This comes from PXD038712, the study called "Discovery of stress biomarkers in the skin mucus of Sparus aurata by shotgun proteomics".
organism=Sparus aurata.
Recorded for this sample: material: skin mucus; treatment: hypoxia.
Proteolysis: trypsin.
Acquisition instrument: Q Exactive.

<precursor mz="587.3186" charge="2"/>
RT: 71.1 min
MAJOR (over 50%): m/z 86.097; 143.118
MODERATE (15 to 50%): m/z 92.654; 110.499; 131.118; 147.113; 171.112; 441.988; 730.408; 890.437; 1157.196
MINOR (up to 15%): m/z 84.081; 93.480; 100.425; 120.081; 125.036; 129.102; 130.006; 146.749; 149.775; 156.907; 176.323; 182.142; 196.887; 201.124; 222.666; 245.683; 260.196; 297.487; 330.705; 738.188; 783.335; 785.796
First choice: GILC[Carbamidomethyl]GNEGILK - 99%
PTMs: carbamidomethylation on C4
Molecular formula: C50H88N14O16S
Bond coverage: 5 of 10
Neutral mass: 1172.623 Da
Annotation:
* 147.113 = y1
* 260.196 = y2
* 730.408 = y7
* 890.437 = y8
* 171.112 = b2
* 129.102 = y1-H2O
* 783.335 = b8-H2O
* 143.118 = a2
* 84.081 = immonium K-NH3
* 86.097 = immonium L/I